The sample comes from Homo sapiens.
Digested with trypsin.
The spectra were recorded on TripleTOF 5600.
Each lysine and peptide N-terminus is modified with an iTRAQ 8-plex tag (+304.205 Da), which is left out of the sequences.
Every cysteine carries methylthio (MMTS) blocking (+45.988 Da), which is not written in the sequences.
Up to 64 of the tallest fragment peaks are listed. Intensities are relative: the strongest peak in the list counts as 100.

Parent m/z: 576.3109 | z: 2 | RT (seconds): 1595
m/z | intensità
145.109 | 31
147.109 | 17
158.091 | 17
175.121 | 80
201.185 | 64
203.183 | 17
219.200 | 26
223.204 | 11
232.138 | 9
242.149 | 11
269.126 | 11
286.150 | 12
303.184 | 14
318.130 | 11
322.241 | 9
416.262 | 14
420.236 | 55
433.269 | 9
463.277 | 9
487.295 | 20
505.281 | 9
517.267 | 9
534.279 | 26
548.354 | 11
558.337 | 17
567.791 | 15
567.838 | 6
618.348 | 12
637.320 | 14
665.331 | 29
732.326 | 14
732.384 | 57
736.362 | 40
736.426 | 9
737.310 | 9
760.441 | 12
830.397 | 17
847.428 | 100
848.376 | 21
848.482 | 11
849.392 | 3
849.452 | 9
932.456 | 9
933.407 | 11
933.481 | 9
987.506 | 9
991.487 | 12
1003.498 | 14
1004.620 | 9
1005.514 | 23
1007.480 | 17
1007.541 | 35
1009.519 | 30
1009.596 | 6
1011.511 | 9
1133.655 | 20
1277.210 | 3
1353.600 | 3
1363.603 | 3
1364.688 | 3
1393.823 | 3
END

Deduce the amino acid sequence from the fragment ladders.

Precursor m/z 576.3109, charge 2+, neutral mass 1150.607 Da.

y ions, from the C-terminus, starting at water plus a proton (19.018):
y1 175.121: +156.103 = R
y3 416.262: +241.141 = a gap that could be L/I + Q
y4 487.295: +71.033 = A
y5 618.348: +131.053 = M
y6 732.384: +114.036 = N
From the end of the y ladder to the whole peptide (MH+): 419.23 = D with the terminal +304.21

b series, read from the N-terminus, starting from a proton (1.007):
b1 420.236: +419.229 = D with the terminal +304.21
b2 534.279: +114.043 = N
b3 665.331: +131.052 = M
b4 736.362: +71.031 = A
b5 849.452: +113.090 = L/I
The last b ion falls 284.15 short of MH+ minus water, which corresponds to a gap that could be Q + R

Joining the ladders at b 849.452 and y 175.121: 128.05 = Q

Answer: the peptide is DNMALQR, with calculated mass 1150.607 Da. The mass differences alone cannot distinguish L from I.

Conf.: almost certain, 99%
Annotation: y1 = 175.121; y6 = 732.384; b1 = 420.236; b4 = 736.362; b3 = 665.331; b2 = 534.279; y4 = 487.295; y1-NH3 = 158.091; prec-NH3^2 = 567.791; y3 = 416.262; a3 = 637.320; y5 = 618.348; y2-NH3 = 286.150; b5 = 849.452